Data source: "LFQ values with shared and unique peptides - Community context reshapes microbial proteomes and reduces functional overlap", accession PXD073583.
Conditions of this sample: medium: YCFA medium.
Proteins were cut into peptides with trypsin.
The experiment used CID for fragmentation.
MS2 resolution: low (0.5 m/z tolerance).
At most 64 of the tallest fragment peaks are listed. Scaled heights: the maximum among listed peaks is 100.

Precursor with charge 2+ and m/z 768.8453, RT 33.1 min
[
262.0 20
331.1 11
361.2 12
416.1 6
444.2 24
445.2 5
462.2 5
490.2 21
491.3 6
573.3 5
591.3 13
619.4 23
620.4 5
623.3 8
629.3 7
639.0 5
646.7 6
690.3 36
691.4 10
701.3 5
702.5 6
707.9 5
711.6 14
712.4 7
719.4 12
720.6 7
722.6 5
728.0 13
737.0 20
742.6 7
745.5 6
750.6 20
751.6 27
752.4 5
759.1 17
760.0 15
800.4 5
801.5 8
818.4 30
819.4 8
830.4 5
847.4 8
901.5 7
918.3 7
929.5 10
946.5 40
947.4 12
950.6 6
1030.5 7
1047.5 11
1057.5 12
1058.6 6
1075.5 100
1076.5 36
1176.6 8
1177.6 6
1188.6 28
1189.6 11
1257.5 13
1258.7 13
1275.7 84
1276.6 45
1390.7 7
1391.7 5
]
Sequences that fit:
1. NM[Oxidation]SIEQQAEEVDK - 99%
Mods: oxidation on M2
Molecular formula: C61H101N17O27S
Precursor error: -0.8 ppm
Bond coverage: 10 of 12
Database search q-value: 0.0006
Source protein: Inosine-5'-monophosphate dehydrogenase (guaB, A0A1M6F4A8)
Position in protein: 73-85
Organism: Butyrivibrio fibrisolvens
Assignments: 262.0 [b2 or y2], 331.1 [b3-H2O], 361.2 [y3], 444.2 [b4-H2O], 462.2 [b4], 490.2 [y4], 491.3 [y4 iso1], 573.3 [b5-H2O], 591.3 [b5], 619.4 [y5], 620.4 [y5 iso1], 690.3 [y6], 691.4 [y6 iso1], 701.3 [b6-H2O], 719.4 [b6], 800.4 [y7-H2O], 801.5 [y7-NH3], 818.4 [y7], 819.4 [y7 iso1], 830.4 [b7-NH3], 847.4 [b7], 901.5 [b8-NH3], 918.3 [b8], 929.5 [y8-NH3], 946.5 [y8], 947.4 [y8 iso1], 1030.5 [b9-NH3], 1047.5 [b9], 1057.5 [y9-H2O], 1075.5 [y9], 1076.5 [y9 iso1], 1176.6 [b10], 1177.6 [b10 iso1], 1188.6 [y10], 1189.6 [y10 iso1], 1257.5 [b11-H2O], 1258.7 [y11-NH3 or b11-NH3], 1275.7 [y11], 1276.6 [y11 iso1], 1390.7 [b12], 1391.7 [b12 iso1]